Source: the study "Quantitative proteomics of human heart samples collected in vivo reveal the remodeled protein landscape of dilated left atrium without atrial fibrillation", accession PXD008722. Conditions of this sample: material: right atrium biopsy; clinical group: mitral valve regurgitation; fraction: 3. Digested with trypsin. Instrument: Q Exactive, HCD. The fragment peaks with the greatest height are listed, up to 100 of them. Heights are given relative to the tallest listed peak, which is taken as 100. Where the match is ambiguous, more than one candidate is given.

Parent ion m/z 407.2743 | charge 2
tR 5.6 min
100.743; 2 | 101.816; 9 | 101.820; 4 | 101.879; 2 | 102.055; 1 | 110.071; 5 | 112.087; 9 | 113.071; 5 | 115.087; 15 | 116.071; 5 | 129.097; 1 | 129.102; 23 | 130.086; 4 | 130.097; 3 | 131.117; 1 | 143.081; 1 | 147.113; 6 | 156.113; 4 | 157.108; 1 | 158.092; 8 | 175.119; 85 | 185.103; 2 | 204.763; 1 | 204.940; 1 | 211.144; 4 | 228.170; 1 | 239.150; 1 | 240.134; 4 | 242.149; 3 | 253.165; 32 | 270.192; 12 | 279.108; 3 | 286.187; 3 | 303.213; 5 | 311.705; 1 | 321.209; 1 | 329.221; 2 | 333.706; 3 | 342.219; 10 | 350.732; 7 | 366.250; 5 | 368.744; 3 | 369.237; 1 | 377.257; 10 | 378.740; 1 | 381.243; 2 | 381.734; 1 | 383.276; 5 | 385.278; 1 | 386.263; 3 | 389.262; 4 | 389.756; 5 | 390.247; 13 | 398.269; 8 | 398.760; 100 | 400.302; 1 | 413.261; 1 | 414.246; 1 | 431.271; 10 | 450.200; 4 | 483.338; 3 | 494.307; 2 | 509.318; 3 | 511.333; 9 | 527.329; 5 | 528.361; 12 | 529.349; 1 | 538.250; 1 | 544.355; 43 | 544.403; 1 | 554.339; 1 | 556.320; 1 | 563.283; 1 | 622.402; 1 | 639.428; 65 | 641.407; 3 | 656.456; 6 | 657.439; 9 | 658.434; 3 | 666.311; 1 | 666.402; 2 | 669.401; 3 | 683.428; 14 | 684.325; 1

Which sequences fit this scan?
LRLGAKR [near certain, 98%]

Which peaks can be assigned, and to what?
parent-NH3^2 398.760, y(1) 175.119, b(6) 639.428, y(5) 544.355, b(2)-NH3 253.165, y(6)-NH3 683.428, b(2) 270.192, y(4) 431.271, y(6)-NH3^2 342.219, b(5) 511.333, imm R-NH3 112.087, y(1)-NH3 158.092, parent-H2O^2 398.269, y(6)^2 350.732, y(5)-NH3 527.329, b(3) 383.276, b(3)-NH3 366.250, y(2) 303.213, y(2)-NH3 286.187, int(LGA) 242.149, a(5) 483.338, b(5)-NH3 494.307, b(6)-NH3 622.402, y(1)-H2O 157.108, y(4)-NH3 414.246, y(4)-H2O 413.261, b(6)-NH3^2 311.705

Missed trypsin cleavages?
2 missed: after R2 and K6.

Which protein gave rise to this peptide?
Histone acetyltransferase KAT6B (KAT6B, Q8WYB5), residues 152 to 158.

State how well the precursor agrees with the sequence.
Taking 407.2745 as the calculated m/z, the error equals -0.5 ppm.

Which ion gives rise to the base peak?
The ion parent-NH3^2 gives the peak at m/z 398.760; it corresponds to the whole peptide after loss of ammonia.